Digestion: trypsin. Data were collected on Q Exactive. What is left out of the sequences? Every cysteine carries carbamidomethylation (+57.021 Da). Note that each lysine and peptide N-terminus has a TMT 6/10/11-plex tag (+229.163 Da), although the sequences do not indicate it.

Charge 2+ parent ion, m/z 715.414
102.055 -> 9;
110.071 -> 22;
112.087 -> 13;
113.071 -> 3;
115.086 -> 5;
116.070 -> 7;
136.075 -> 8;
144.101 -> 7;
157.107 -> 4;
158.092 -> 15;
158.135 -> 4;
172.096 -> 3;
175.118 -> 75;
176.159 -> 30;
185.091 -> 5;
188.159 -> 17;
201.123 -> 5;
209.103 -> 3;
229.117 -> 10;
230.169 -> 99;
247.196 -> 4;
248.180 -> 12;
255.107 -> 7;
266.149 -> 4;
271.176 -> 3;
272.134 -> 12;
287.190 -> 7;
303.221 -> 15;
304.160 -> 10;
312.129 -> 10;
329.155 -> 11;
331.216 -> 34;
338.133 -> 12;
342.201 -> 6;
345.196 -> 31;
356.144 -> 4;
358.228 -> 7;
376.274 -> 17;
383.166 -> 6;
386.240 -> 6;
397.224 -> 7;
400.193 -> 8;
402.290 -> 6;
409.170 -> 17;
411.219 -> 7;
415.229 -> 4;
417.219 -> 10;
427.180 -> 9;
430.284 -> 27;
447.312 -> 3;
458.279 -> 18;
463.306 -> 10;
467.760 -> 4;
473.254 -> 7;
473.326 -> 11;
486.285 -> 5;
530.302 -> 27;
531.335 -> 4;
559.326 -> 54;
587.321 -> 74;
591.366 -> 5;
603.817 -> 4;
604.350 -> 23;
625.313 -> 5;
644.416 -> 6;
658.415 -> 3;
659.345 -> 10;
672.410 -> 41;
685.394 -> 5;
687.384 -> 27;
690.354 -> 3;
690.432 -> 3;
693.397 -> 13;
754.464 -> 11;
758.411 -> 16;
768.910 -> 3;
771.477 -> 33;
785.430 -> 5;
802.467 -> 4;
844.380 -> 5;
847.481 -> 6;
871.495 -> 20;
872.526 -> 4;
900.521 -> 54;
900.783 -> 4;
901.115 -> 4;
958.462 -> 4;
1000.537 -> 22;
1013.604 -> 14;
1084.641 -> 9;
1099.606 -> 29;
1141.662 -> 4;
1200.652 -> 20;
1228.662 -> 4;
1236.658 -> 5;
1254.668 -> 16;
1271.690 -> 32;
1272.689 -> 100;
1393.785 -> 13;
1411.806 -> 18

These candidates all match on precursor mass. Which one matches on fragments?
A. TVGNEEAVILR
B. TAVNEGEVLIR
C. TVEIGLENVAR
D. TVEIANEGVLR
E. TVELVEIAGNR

E, i.e. TVELVEIAGNR.

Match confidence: near certain
Peak annotations: 102.06 is Imm-E, 112.09 is Imm-R-17, 157.11 is y1-18, 158.09 is y1-17, 175.12 is y1, 230.17 is whole tag, 272.13 is y2-17, 303.22 is a1, 329.16 is y3-17, 331.22 is b1, 342.20 is internal-VEL, 400.19 is y4-17, 402.29 is a2, 417.22 is y4, 430.28 is b2, 530.30 is y5, 531.34 is a3, 559.33 is b3, 644.42 is a4, 659.35 is y6, 672.41 is b4, 758.41 is y7, 771.48 is b5, 871.50 is y8, 872.53 is a6, 900.52 is b6, 1000.54 is y9, 1013.60 is b7, 1084.64 is b8, 1099.61 is y10, 1141.66 is b9